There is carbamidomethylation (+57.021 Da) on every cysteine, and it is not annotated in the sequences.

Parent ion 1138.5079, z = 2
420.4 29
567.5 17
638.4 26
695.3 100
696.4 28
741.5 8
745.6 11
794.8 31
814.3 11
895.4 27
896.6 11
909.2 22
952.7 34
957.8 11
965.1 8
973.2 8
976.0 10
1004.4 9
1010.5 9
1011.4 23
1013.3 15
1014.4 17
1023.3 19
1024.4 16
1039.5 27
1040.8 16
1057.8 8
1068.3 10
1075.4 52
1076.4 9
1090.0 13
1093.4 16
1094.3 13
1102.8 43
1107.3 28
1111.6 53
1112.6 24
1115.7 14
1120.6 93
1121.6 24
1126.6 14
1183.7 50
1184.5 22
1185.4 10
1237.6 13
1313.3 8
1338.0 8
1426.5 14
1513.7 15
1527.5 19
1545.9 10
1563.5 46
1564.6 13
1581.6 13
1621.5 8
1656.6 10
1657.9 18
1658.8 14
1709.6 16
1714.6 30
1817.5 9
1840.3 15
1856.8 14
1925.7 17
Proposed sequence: ETTETGGSSNEGSSGTVGAFSASR, probability 99%
Modifications: none | Mass error: +7.7 ppm | Share of listed intensity explained: 47% | Bond coverage: 14 of 23 | Taxon: Serendipita vermifera
Labelled peaks: y4 = 420.4; y5 = 567.5; y6 = 638.4; y7 = 695.3; y7 iso1 = 696.4; y8 = 794.8; y9 = 895.4; y9 iso1 = 896.6; y10 = 952.7; y21(2+) = 973.2; y11 = 1039.5; b11-H2O = 1075.4; b11 = 1093.4; b11 iso1 = 1094.3; y12 = 1126.6; y13 = 1183.7; y13 iso1 = 1184.5; b13 = 1237.6; y15 = 1426.5; y16 = 1513.7; b17 = 1581.6; b18-NH3 = 1621.5; y18 = 1657.9; y18 iso1 = 1658.8; b19 = 1709.6; b20 = 1856.8

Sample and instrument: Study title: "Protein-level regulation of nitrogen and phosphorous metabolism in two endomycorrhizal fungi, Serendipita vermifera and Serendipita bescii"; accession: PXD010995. Organism of origin: Serendipita vermifera MAFF 305830. The study characterises how two endomycorrhizal Serendipitaceae fungi, Serendipita vermifera and Serendipita bescii, respond at the protein level to nitrogen or phosphorus starvation in vitro. Each fungus was grown in control, nitrogen-starved and phosphorus-starved conditions in biological triplicate, and the culture supernatant proteome was profiled, mostly with duplicate injections. Experimental condition: method: 2D LC-MS/MS, LTQ Orbitrap. The digesting enzyme was trypsin. Fragments were measured at unit resolution, so match them within 0.5 m/z.